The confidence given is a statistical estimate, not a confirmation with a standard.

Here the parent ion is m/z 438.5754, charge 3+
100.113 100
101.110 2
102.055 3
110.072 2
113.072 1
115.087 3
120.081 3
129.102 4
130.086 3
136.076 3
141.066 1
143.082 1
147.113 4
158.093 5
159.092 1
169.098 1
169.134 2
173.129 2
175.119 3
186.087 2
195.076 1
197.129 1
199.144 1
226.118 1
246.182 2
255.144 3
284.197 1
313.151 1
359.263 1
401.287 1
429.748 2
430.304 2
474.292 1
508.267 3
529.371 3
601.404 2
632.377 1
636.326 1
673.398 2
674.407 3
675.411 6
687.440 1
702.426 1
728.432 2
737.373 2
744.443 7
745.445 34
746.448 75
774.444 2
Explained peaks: 102.06: immonium E, 129.10: y(1)-18, 130.09: y(1)-17, 147.11: y(1), 158.09: a(2), 186.09: b(2), 246.18: y(2), 255.14: a(3), 359.26: y(3), 430.30: y(4), 529.37: y(5), 687.44: y(7)
Putative peptide: NAPAGSESAVALVK 0.90
PTMs: none
Formula: C56H96N16O20
Precursor mass error: +4.3 ppm
Explained intensity: 11%
Backbone bonds with an ion: 7 of 13
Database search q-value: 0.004
Precursor neutral mass: 1312.704 Da
Residues the ladder does not order: N1-A2, P3-E7, S8-A9

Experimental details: Cleaved with trypsin. These are HCD spectra acquired on Q Exactive HF.